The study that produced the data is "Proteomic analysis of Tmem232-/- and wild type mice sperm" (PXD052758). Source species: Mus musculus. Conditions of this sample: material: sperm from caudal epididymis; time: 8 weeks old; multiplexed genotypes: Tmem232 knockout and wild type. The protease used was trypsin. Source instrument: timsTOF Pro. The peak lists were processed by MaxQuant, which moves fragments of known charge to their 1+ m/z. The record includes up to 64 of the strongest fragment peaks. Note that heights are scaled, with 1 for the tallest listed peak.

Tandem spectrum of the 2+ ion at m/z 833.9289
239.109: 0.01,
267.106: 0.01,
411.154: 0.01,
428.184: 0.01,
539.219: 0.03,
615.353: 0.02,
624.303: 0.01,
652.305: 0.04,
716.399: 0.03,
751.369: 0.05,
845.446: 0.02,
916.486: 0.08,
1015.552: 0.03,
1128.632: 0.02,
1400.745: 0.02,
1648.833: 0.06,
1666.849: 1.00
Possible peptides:
#1 HESGQLVAETGALAQR (very high, 99%)
Molecular formula: C69H115N23O25
Intensity explained: 94%
Bonds covered: 8 of 15
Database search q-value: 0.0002
Species: Mus musculus
Explained peaks: 1666.849 is prec, 916.486 is y9, 751.369 is b7, 652.305 is b6, 716.399 is y7, 1015.552 is y10, 539.219 is b5, 1400.745 is y14, 615.353 is y6, 1128.632 is y11, 845.446 is y8, 624.303 is a6, 267.106 is b2, 411.154 is b4